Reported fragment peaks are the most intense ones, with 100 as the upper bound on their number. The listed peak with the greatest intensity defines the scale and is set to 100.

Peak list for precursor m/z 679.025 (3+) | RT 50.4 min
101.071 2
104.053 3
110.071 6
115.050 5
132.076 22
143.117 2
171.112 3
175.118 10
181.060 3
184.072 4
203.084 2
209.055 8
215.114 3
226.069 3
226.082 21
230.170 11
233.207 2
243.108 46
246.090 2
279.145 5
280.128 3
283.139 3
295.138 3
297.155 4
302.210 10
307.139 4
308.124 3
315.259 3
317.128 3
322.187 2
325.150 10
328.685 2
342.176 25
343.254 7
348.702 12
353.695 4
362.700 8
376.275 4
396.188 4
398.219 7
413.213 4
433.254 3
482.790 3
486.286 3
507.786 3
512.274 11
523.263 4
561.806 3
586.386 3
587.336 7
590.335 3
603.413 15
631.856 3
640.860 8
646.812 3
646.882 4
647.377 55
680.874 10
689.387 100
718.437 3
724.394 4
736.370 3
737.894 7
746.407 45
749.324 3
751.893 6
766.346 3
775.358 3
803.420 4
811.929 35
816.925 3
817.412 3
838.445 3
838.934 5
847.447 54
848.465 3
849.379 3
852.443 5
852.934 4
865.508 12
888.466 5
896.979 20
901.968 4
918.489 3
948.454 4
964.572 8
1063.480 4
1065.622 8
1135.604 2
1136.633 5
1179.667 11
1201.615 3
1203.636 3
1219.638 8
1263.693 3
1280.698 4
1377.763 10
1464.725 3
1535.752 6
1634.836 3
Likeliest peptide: NQVAMNPTNTVFDAK[TMT6plex]R, 99%
Calculated monoisotopic mass: 2034.0519 Da | Intensity explained: 63% | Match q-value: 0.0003 | Species: Felis catus
Assignments: 689.387 y10++ | 847.447 y13++ | 243.108 b2+ | 746.407 y11++ | 811.929 y12++ | 342.176 b3+ | 226.082 b2-NH3+ | 896.979 y14++ | 603.413 y3+ | 865.508 y5+ | 230.170 intact tag | 1179.667 y8+ | 325.150 b3-NH3+ | 302.210 y3++ | 175.118 y1+ | 1377.763 y10+ | 680.874 y10-NH3++ | 1065.622 y7+ | 964.572 y6+ | 640.860 y9++ | 737.894 y11-NH3++ | 888.466 y14-NH3++ | 838.934 y13-NH3++ | 396.188 b4-NH3+ | 413.213 b4+ | 803.420 y12-NH3++ | 586.386 y3-NH3+ | 215.114 a2+ | 838.445 y13-H2O++ | 171.112 internal-VA | 718.437 y4+ | 317.128 internal-AMN | 590.335 y8++ | 1263.693 y9-NH3+ | 482.790 y6++ | 631.856 y9-H2O++ | 433.254 y5++ | 104.053 immonium M | 101.071 immonium Q | 246.090 internal-MN | 143.117 internal-VA-CO | 203.084 internal-AM

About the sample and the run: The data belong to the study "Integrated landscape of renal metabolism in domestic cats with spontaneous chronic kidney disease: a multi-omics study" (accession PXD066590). The biological source of the sample is Felis catus. Recorded for this sample: material: kidney medulla. The proteins were cleaved with trypsin. MS instrument: Orbitrap Fusion Lumos.